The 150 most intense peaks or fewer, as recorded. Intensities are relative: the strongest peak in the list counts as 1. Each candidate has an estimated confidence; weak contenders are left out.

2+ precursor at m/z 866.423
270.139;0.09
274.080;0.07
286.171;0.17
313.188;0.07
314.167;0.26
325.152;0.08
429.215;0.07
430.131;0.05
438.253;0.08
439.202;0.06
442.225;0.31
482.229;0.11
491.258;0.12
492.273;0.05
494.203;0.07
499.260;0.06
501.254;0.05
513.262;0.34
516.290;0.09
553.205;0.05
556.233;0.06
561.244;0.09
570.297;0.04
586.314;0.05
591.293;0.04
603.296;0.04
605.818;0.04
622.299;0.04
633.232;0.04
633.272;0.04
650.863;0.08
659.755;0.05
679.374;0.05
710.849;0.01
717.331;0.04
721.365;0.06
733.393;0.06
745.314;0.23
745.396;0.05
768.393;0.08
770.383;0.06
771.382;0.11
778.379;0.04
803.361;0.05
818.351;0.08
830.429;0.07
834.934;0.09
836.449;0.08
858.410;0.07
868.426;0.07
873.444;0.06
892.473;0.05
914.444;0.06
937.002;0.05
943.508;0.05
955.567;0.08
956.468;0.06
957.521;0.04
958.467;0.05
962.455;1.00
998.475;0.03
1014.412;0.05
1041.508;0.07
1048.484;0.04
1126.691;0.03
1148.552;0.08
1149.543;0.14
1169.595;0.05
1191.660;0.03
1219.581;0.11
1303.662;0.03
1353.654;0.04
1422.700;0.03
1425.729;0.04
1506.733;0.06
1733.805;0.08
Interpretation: (+42.01)-SAIQAAWPSGTEC(+57.02)IAK (confidence 99%)
PTMs: acetylation on the N-terminus and carbamidomethylation on C13; Bonds covered: 8 of 15; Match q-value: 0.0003; From protein: Tyrosine-protein kinase CSK (Csk, P41241); Location: 2-17; Observed mass: 1730.831 Da
Ion assignments: 286.171 a3 | 313.188 int. AIQ | 314.167 b3 | 442.225 b4 | 491.258 y4 | 513.262 b5 | 721.365 y6 | 770.383 b7 | 778.379 y7 | 962.455 y9 | 1148.552 y10 | 1219.581 y11

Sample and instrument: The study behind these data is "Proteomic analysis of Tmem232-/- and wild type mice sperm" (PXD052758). Sample species: Mus musculus. Sample conditions: material: sperm from caudal epididymis; time: 8 weeks old; multiplexed genotypes: Tmem232 knockout and wild type. Enzyme: trypsin. Run on timsTOF Pro. The software merged each recognised isotope cluster into one peak at charge 1.